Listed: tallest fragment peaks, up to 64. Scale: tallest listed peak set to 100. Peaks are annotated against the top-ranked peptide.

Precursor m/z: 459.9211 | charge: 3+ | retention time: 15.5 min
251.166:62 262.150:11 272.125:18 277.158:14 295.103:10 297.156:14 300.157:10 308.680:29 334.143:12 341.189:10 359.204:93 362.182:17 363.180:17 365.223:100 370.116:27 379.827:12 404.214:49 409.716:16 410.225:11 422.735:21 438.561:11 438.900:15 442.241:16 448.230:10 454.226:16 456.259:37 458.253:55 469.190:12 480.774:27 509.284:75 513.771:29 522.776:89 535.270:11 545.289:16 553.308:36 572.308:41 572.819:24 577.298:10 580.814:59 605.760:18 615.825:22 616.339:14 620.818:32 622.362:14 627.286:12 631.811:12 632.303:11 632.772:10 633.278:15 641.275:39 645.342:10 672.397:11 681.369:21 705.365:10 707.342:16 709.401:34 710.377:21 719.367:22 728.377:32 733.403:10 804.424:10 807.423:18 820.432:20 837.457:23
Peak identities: 300.157 [b3+]; 410.225 [y8-H2O++]; 509.284 [y5+]; 580.814 [b12++]; 622.362 [y6+]; 645.342 [y13-NH3++]; 709.401 [y7+]; 820.432 [y8-NH3+]; 837.457 [y8+]
Potential peptides:
- AVEAAVQSLPGHAK (confidence 90%)
Error: +0.2 ppm
Bonds covered: 6 of 13
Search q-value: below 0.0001
From protein: Tetratricopeptide repeat protein (MXAN_4469, Q1D3Y3)
Protein positions: 258-271
Protein's organism: Myxococcus xanthus
Observed mass: 1376.741 Da
Order taken from the database: A1-E3, A4-V6, P10-H12, A13-K14

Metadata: Organism of origin: Myxococcus xanthus DK 1622. Experimental condition: strain: DK1622 background; material: cells. The digestion used trypsin. MS/MS on Orbitrap Exploris 480, fragmentation by HCD.